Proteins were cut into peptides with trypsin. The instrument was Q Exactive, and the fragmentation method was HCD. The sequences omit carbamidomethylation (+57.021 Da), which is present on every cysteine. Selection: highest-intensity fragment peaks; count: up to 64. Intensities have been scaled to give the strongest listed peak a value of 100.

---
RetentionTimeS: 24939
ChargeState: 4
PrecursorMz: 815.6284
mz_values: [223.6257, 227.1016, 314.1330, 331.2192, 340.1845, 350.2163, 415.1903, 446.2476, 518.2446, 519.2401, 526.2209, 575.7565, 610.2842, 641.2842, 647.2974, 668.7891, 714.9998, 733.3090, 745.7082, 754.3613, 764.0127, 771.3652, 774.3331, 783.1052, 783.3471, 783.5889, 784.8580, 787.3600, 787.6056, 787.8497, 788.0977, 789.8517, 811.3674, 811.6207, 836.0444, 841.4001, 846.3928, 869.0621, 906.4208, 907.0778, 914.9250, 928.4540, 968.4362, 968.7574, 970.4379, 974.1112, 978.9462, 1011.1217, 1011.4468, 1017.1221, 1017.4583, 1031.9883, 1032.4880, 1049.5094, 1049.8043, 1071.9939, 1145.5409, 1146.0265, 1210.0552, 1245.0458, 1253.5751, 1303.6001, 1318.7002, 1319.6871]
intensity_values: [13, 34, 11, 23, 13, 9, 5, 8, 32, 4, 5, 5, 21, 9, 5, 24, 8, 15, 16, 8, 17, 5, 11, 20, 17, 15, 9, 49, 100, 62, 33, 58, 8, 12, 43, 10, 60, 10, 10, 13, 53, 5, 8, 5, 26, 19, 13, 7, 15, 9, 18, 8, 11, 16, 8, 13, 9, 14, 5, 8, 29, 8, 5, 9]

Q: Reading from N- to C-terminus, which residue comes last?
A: R, that is, arginine.

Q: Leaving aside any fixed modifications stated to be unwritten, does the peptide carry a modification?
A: No reportable modification.

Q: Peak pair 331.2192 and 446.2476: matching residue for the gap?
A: Gap 115.0284: aspartate (D), residue mass 115.0269.

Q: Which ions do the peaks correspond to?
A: [(331.2192, "y2 +RR"), (446.2476, "y3 +D"), (223.6257, "y3^2"), (518.2446, "y8^2"), (575.7565, "y9^2 +D"), (668.7891, "y11^2 +GE"), (733.3090, "y12^2 +E"), (789.8517, "y13^2 +I"), (846.3928, "y14^2 +L"), (914.9250, "y15^2 +H"), (610.2842, "y15^3"), (978.9462, "y16^2 +Q"), (1071.9939, "y17^2 +W"), (714.9998, "y17^3"), (1145.5409, "y18^2 +F"), (764.0127, "y18^3"), (1210.0552, "y19^2 +E"), (1253.5751, "y20^2 +S"), (836.0444, "y20^3"), (869.0621, "y21^3 +V"), (907.0778, "y22^3 +N"), (974.1112, "y24^3 +SN"), (1017.1221, "y25^3 +E"), (340.1845, "b3 +LPE"), (754.3613, "b7"), (841.4001, "b8 +S"), (970.4379, "b9 +E"), (1303.6001, "b11 +FW"), (784.8580, "b13^2 +QH"), (774.3331, "y6-17"), (1017.4583, "y8-18"), (906.4208, "y15-17^2"), (1245.0458, "y20-17^2"), (811.3674, "p-17^4"), (227.1016, "PE internal"), (314.1330, "PES internal"), (415.1903, "SNNV internal"), (641.2842, "PESNNV internal"), (811.6207, "p-17^4 13C")]

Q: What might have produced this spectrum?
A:
* LPESNNVSEFWQHLIEGEDMITEDDRR - 0.99